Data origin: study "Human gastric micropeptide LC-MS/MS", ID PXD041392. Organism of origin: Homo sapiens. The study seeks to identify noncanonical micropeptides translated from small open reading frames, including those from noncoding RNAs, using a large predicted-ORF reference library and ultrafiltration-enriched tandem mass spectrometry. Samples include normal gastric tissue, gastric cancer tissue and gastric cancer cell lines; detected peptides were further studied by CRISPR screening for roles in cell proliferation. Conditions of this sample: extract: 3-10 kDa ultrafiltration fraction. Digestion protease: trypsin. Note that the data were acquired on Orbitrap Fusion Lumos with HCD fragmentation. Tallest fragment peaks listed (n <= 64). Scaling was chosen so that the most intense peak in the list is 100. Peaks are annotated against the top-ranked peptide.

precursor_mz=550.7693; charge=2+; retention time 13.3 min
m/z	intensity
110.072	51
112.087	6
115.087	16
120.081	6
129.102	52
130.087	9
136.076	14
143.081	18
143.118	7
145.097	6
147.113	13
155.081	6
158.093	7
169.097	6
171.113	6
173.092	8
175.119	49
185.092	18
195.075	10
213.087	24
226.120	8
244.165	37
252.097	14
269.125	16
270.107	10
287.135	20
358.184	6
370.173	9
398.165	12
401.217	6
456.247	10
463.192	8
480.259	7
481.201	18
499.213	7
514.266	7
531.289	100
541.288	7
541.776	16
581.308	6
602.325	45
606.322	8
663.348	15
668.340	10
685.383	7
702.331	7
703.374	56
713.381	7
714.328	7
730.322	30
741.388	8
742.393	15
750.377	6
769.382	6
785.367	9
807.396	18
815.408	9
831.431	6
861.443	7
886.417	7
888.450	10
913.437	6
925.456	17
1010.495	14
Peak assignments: [(531.289, "y5"), (703.374, "y7"), (175.119, "y1"), (602.325, "y6"), (213.087, "b2"), (287.135, "internal-GQT"), (481.201, "b5-H2O"), (185.092, "a2"), (269.125, "internal-GQT-H2O"), (252.097, "b3-H2O"), (398.165, "b4"), (270.107, "b3"), (888.450, "y9"), (195.075, "b2-H2O"), (370.173, "a4"), (158.093, "y1-NH3"), (514.266, "y5-NH3"), (499.213, "b5"), (831.431, "y8"), (112.087, "R-NH3 immonium")]
Hits: {"(+26)-EGGQTAPASTR": "80%"}
Observed mass: 1099.524 Da